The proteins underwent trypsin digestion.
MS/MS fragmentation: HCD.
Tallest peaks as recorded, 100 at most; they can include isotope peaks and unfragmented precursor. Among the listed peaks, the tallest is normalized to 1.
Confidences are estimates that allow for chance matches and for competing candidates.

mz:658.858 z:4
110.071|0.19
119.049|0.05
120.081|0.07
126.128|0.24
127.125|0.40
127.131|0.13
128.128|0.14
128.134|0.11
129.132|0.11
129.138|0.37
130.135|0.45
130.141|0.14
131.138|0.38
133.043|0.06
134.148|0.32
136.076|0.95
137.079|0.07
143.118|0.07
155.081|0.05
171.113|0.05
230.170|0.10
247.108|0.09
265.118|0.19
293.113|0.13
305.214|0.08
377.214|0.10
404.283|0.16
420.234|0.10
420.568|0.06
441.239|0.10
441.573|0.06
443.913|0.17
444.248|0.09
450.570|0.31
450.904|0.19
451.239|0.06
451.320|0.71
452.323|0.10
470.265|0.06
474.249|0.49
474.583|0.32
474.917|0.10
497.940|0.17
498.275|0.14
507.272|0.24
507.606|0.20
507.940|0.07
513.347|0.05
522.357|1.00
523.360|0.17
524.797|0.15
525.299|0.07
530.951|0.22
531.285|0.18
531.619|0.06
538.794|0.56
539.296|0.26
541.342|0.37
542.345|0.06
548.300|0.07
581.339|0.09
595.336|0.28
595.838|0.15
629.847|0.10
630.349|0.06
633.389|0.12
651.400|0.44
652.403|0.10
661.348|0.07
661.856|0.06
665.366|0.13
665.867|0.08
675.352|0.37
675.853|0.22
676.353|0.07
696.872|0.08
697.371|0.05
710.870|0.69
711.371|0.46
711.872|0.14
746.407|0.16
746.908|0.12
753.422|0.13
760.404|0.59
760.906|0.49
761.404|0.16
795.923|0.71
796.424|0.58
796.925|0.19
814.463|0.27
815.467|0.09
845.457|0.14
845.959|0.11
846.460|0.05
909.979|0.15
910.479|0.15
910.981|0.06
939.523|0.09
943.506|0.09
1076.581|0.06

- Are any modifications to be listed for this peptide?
  Yes, this peptide has a TMTpro tag on the N-terminus, deamidation on N4, carbamidomethylation on C9 and a TMTpro tag on K18.

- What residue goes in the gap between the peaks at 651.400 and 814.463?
  A gap of 163.063 fits tyrosine (Y), residue mass 163.063.

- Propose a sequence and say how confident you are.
  (+304.21)-VHPN(+0.98)SVHIC(+57.02)AVAVEYEAK(+304.21) (0.98)

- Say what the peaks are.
  451.320: y1; 522.357: y2; 651.400: y3; 814.463: y4; 943.506: y5; 404.283: b1; 541.342: b2; 753.422: b4; 377.214: b4++; 939.523: b6; 470.265: b6++; 1076.581: b7; 538.794: b7++; 595.336: b8++; 675.352: b9++; 450.570: b9+++; 710.870: b10++; 474.249: b10+++; 760.404: b11++; 507.272: b11+++; 795.923: b12++; 530.951: b12+++; 845.457: b13++; 909.979: b14++; 661.348: b15+++; 633.389: y3-H2O; 548.300: y7-H2O++; 513.347: a2; 143.118: int(AV-CO); 171.113: int(AV); 265.118: int(EY-CO); 293.113: int(EY); 110.071: Imm-H; 133.043: Imm-C(cam); 136.076: Imm-Y; 305.214: whole tag; 126.128: reporter; 127.125: reporter; 127.131: reporter; 128.128: reporter; 128.134: reporter; 129.132: reporter; 129.138: reporter; 130.135: reporter; 130.141: reporter; 131.138: reporter; 134.148: reporter; 137.079: Imm-Y isotope; 450.904: b9+++ isotope; 451.239: b9+++ 2nd isotope; 452.323: y1 isotope; 474.583: b10+++ isotope; 474.917: b10+++ 2nd isotope; 507.606: b11+++ isotope; 507.940: b11+++ 2nd isotope; 523.360: y2 isotope; 531.285: b12+++ isotope; 531.619: b12+++ 2nd isotope; 539.296: b7++ isotope; 542.345: b2 isotope; 595.838: b8++ isotope; 652.403: y3 isotope; 675.853: b9++ isotope; 676.353: b9++ 2nd isotope; 711.371: b10++ isotope; 711.872: b10++ 2nd isotope; 760.906: b11++ isotope; 761.404: b11++ 2nd isotope; 796.424: b12++ isotope; 796.925: b12++ 2nd isotope; 815.467: y4 isotope; 845.959: b13++ isotope; 846.460: b13++ 2nd isotope; 910.479: b14++ isotope; 910.981: b14++ 2nd isotope

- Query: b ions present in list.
  b1, b2, b4, b6, b7, b8, b9, b10, b11, b12, b13, b14 and b15.